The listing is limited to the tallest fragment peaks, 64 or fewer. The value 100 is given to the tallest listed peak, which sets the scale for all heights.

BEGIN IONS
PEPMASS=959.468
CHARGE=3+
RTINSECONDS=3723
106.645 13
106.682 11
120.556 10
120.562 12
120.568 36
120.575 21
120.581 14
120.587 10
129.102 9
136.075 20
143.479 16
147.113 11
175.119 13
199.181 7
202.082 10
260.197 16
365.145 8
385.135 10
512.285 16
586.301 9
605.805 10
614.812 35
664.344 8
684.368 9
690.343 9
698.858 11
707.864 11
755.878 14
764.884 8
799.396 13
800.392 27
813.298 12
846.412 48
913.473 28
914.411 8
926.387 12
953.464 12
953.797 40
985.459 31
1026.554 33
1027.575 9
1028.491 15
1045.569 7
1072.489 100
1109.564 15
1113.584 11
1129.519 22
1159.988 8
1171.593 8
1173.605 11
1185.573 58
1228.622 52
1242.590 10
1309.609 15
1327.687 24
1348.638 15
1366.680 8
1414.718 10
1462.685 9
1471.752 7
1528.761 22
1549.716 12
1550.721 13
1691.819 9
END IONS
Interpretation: ATDLRAD[Carbamidomethyl]LLSDVSNYISADDTAHDLK
Probability: 25%
Other possibilities: ATD[Carbamidomethyl]LRADLLSDVSNYISADDTAHDLK (25%); [Carbamidomethyl]-ATDLRADLLSDVSNYISADDTAHDLK (15%)
Neutral mass: 2875.382 Da
Annotated peaks (top candidate):
y1	147.113
y2	260.197
y4	512.285
y6	684.368
y7	799.396
y9	985.459
y10	1072.489
y11	1185.573
y12	1348.638
y13	1462.685
y14	1549.716
b7	800.392
b8	913.473
b9	1026.554
b10	1113.584
b11	1228.622
b11^2	614.812
b12	1327.687
b12^2	664.344
b13	1414.718
b13^2	707.864
b14	1528.761
b14^2	764.884
b15	1691.819
b15^2	846.412
y1-H2O	129.102
b11-H2O^2	605.805
b13-H2O^2	698.858
b14-H2O^2	755.878
b23-H2O^2	1242.590
prec-H2O^3	953.464
prec-NH3^3	953.797
internal SN	202.082
internal SNY	365.145
imm(Y)	136.075
y14+i	1550.721

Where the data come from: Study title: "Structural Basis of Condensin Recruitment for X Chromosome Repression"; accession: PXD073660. organism=Caenorhabditis elegans. Sample conditions: treatment: BS3 cross-linking; dose: 0.5 mM BS3; extract: in-gel trypsin digest of cross-linked bands. Protease: trypsin. Data acquired on Orbitrap Ascend.